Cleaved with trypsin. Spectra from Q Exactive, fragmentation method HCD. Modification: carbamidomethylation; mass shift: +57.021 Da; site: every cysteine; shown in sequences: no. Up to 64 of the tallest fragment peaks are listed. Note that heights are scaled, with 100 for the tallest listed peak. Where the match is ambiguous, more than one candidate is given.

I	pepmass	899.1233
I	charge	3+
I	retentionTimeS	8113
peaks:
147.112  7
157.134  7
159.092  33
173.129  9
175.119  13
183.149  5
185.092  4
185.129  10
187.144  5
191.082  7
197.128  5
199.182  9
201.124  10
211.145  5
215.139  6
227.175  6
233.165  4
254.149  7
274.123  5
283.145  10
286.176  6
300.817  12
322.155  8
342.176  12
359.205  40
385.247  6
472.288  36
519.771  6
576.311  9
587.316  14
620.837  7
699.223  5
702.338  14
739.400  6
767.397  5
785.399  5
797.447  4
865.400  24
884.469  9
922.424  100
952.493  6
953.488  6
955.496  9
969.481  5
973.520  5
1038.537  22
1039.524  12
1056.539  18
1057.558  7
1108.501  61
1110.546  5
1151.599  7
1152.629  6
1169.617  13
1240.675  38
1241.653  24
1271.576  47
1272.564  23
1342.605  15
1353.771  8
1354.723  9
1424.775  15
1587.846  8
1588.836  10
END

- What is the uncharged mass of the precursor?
  2694.348 Da, where the mass equals 3 times (m/z − 1.00728).

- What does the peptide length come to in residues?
  The peptide is 25 residues long.

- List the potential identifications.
  ASLLASHGFATLALAYWGYDDLPSR
Confidence: firm, 99%
Alternative assignments: none close

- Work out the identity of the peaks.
  175.119 y1
359.205 y3
472.288 y4
587.316 y5
702.338 y6
865.400 y7
922.424 y8
1108.501 y9
1271.576 y10
1342.605 y11
385.247 b4
884.469 b9
955.496 b10
1056.539 b11
1169.617 b12
1240.675 b13
620.837 b13(2+)
1353.771 b14
1424.775 b15
1587.846 b16
342.176 y3-NH3
254.149 b3-H2O
1038.537 b11-H2O
519.771 b11-H2O(2+)
1151.599 b12-H2O
576.311 b12-H2O(2+)
157.134 int. LA-CO
173.129 int. SL-CO
183.149 int. LP-CO
185.092 int. PS
185.129 int. LA
187.144 int. TL-CO
197.128 int. TL-H2O
199.182 int. LL-CO
201.124 int. SL
211.145 int. LP
215.139 int. TL
227.175 int. LL
286.176 int. ATL
159.092 W immonium
1588.836 b16 13C

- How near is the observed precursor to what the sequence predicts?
  The m/z should be 899.1220 in theory, so the error is +1.4 ppm.